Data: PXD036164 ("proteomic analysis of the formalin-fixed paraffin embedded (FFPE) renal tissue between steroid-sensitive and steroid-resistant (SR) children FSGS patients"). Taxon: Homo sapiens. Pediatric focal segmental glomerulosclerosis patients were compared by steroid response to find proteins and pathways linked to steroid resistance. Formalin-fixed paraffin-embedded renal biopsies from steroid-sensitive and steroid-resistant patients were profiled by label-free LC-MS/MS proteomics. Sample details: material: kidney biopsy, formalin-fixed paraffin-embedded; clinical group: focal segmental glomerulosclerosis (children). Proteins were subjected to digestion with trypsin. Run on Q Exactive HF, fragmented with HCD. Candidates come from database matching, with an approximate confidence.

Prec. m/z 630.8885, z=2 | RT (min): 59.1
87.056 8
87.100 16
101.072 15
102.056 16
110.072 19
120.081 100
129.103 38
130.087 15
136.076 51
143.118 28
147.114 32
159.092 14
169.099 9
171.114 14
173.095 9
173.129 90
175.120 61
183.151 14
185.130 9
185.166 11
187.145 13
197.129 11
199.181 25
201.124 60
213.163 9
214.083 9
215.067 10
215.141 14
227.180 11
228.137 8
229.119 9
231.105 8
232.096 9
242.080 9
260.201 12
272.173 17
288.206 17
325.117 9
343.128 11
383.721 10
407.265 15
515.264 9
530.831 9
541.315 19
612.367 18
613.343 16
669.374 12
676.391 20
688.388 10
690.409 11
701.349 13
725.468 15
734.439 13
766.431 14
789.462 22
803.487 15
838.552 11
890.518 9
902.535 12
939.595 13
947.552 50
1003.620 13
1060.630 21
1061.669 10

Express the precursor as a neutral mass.
Result 1259.762 Da; calc: (m/z − 1.00728) × 2.

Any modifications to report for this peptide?
Yes (formylation on K5).

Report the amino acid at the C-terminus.
Lysine (K)

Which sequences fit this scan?
1) SLLGK[Formyl]DVLFLK (confidence 0.90)

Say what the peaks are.
y1 147.114; y2 260.201; y3 407.265; y6 734.439; y7 890.518; y8 947.552; y9 1060.630; y9^2 530.831; b2 201.124; y1-18 129.103; y1-17 130.087; a2 173.129; imm. F 120.081

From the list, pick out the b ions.
b2.